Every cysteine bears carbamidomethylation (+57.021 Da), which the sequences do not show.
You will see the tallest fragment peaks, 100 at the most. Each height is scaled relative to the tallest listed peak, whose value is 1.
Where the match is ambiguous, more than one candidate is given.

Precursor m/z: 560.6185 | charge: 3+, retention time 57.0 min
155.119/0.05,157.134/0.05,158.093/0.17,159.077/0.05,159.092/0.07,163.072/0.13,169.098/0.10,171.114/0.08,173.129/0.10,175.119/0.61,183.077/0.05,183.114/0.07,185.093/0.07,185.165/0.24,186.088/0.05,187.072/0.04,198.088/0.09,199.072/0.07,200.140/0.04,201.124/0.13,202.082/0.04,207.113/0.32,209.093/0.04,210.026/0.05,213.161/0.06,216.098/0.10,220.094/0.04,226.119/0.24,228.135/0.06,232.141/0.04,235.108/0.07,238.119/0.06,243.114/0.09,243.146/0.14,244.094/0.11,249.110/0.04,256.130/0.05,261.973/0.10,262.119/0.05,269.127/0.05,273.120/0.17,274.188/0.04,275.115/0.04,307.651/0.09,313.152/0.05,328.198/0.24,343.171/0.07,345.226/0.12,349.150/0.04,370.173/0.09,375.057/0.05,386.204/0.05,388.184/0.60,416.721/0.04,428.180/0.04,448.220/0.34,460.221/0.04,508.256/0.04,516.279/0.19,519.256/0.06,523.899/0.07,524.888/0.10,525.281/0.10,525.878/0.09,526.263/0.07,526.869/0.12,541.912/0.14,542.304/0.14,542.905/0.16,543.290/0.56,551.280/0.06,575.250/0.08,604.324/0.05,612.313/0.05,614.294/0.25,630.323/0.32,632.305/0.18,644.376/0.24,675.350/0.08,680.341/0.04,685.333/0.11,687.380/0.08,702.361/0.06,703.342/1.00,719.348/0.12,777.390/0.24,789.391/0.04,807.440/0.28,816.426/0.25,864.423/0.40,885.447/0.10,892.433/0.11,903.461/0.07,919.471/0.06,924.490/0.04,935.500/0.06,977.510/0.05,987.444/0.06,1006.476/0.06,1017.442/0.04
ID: KFGDPSALSFNKPAGSG [firm]
Modified residues: none | Elemental formula: C75H114N20O24 | Theoretical neutral mass: 1678.8315 Da | Mass error: +1.3 ppm | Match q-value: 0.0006 | Protein match: ALA-interacting subunit (CHLRE_06g278300v5, A0A2K3DPF9) | Neutral mass: 1678.834 Da
Peak assignments: b7+ (703.342), y5+ (388.184), y9+ (864.423), b4+ (448.220), y7+ (630.323), SF-CO internal (207.113), b6-H2O+ (614.294), b8+ (816.426), y8+ (777.390), PAG internal (226.119), y6+ (516.279), b6+ (632.305), y4-H2O+ (273.120), b3-H2O++ (158.093), NK internal (243.146), y2+ (163.072), LS internal (201.124), b7-H2O+ (685.333), LS-CO internal (173.129), b4-NH3++ (216.098), PA internal (169.098), b9-H2O+ (885.447), b6-H2O++ (307.651), y5-H2O+ (370.173), a7+ (675.350), SF internal (235.108), b7-H2O++ (343.171), b9+ (903.461), LS-H2O internal (183.114), PS internal (185.093), PSA-H2O internal (238.119), FN internal (262.119), PSA internal (256.130), y10+ (977.510), PAGS internal (313.152), y7-H2O+ (612.313), SA internal (159.077), y3+ (220.094), y3-H2O+ (202.082), SFN internal (349.150)

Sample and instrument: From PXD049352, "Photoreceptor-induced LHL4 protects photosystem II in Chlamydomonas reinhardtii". Species of origin: Chlamydomonas reinhardtii. Proteins were cut into peptides with trypsin. Instrument: Orbitrap Exploris 480.